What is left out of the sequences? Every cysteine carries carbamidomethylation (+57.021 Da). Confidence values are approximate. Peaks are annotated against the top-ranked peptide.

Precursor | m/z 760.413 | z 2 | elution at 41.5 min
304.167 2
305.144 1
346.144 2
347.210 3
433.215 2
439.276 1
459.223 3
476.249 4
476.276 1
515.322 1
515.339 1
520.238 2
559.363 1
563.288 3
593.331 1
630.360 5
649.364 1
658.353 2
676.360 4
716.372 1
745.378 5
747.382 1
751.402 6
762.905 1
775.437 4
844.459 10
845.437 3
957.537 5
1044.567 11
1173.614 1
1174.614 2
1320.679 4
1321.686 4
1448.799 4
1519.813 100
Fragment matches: 1519.81 parent; 1044.57 y_9; 844.46 y_7; 751.40 parent-H2O++; 957.54 y_8; 745.38 y_6; 630.36 y_5; 1320.68 y_11; 1321.69 y_11 iso1; 676.36 b_6; 476.25 b_4; 775.44 b_7; 1448.80 y_12; 563.29 b_5; 347.21 b_3; 459.22 b_4-NH3; 658.35 b_6-H2O; 1174.61 y_10 iso1; 1173.61 y_10; 716.37 y_12-NH3++; 515.32 y_4
Candidates, best first: {"AKFESLVDDLVQR": "99%"}
Modifications: none
Chemical formula: C67H110N18O22
Share of listed intensity explained: 90%
Bond coverage: 9 of 12
Species: Brucella abortus
Measured neutral mass: 1518.811 Da

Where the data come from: Source organism: Brucella abortus. Sample details: material: cell lysate; extract: Strep-tag affinity pull-down of MpcA (MagStrep XT beads). Enzyme: trypsin. Spectrometer: timsTOF Pro.